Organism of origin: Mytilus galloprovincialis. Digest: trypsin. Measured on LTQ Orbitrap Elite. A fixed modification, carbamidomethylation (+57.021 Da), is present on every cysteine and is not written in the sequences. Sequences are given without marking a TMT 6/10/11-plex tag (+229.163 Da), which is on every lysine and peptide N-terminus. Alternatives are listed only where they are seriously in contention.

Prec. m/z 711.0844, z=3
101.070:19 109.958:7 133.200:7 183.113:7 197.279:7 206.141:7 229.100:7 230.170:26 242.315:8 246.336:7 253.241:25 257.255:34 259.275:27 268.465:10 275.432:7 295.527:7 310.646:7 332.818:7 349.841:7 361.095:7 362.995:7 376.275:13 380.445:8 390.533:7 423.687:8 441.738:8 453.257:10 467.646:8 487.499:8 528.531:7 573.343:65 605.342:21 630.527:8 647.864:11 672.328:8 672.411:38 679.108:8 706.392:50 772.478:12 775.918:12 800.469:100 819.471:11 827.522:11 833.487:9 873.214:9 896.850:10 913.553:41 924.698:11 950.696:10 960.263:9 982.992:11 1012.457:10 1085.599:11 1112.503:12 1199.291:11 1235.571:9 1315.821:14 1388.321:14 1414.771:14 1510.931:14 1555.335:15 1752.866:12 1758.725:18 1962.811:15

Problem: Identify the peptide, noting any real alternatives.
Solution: LTEVQLQVTALTNDK
Confidence: 0.99

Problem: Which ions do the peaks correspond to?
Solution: 376.275 y1, 605.342 y3, 706.392 y4, 819.471 y5, 573.343 b3, 672.411 b4, 800.469 b5, 913.553 b6, 772.478 a5, 101.070 imm Q, 230.170 whole tag

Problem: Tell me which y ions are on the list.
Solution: y1, y3, y4 and y5.

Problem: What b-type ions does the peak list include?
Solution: b3, b4, b5 and b6.

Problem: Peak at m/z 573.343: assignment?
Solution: The peak at m/z 573.343 comes from b3, that is, the first 3 residues (LTE), charge 1+.